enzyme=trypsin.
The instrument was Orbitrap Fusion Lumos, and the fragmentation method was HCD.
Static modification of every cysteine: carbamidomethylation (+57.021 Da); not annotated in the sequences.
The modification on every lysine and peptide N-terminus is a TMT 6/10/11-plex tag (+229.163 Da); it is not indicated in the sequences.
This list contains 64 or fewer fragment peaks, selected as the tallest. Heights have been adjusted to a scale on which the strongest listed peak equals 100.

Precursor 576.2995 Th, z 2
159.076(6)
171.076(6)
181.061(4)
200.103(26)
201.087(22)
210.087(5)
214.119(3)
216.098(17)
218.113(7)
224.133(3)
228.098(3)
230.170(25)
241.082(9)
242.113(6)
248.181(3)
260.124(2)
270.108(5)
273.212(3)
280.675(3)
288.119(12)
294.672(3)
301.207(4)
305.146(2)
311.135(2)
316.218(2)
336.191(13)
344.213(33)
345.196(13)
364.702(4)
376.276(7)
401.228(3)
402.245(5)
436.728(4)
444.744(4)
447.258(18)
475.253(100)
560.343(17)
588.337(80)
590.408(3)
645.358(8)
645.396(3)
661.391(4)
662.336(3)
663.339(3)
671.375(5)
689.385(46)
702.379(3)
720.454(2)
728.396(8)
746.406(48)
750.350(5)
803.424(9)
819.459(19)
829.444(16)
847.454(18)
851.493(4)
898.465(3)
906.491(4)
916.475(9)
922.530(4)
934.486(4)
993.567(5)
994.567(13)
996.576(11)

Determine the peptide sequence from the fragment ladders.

The precursor sits at m/z 576.2995 with charge 2+, so the neutral mass is 1150.584 Da.

Series: b; read from: N-terminus; start: a proton (1.007):
b1 344.213: +343.206 = N with the terminal +229.16
b2 475.253: +131.040 = M
b3 588.337: +113.084 = L/I
b4 689.385: +101.048 = T
b5 746.406: +57.021 = G
b6 847.454: +101.048 = T
b7 934.486: +87.032 = S
MH+ less water exceeds the last b ion by 199.10, corresponding to a gap that may be A + Q (this step gives no order)

Combined: NMLTGTS(199.10 Da). These steps give only the mass of each gap. L stands for leucine or isoleucine, which have the same mass.

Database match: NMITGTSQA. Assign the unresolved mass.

199.10 Da is QA, whose residues add up to 199.096.
The peptide's calculated mass is 1150.586 Da.

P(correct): 99%
What each peak is: 218.113: y2; 305.146: y3; 344.213: b1; 475.253: b2; 588.337: b3; 689.385: b4; 746.406: b5; 847.454: b6; 934.486: b7; 200.103: y2-H2O; 201.087: y2-NH3; 288.119: y3-NH3; 671.375: b4-H2O; 728.396: b5-H2O; 829.444: b6-H2O; 916.475: b7-H2O; 316.218: a1; 447.258: a2; 560.343: a3; 661.391: a4; 819.459: a6; 906.491: a7; 159.076: int(TG); 216.098: int(SQ); 242.113: int(TGT-H2O); 260.124: int(TGT); 230.170: tag ion